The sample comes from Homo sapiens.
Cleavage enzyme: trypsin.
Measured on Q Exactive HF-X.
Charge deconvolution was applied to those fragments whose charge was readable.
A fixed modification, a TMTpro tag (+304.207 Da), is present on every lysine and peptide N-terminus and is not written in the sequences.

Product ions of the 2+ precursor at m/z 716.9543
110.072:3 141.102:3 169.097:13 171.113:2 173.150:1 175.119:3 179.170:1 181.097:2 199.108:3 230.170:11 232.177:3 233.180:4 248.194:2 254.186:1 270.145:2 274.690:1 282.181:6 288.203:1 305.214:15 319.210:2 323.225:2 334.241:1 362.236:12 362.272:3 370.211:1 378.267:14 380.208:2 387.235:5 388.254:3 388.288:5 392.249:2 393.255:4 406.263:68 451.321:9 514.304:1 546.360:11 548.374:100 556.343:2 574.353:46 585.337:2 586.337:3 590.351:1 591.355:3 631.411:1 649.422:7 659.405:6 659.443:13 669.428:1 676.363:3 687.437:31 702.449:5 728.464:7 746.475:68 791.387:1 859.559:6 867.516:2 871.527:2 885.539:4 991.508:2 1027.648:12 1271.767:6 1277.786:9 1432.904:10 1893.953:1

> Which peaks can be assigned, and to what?
y1 (451.321) | y2 (548.374) | y3 (649.422) | y4 (746.475) | y5 (859.559) | y7 (1027.648) | b1 (406.263) | b3 (574.353) | b4 (687.437) | b6 (885.539) | y3-H2O (631.411) | y4-H2O (728.464) | b3-H2O (556.343) | b4-H2O (669.428) | a1 (378.267) | a3 (546.360) | a4 (659.443) | prec (1432.904) | internal-PA-CO (141.102) | internal-PA (169.097) | internal-PT-CO (171.113) | internal-PT-H2O (181.097) | internal-PT (199.108) | internal-PAI (282.181) | tag ion (305.214)

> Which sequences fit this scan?
TPAIPTPK
Reliability: 99%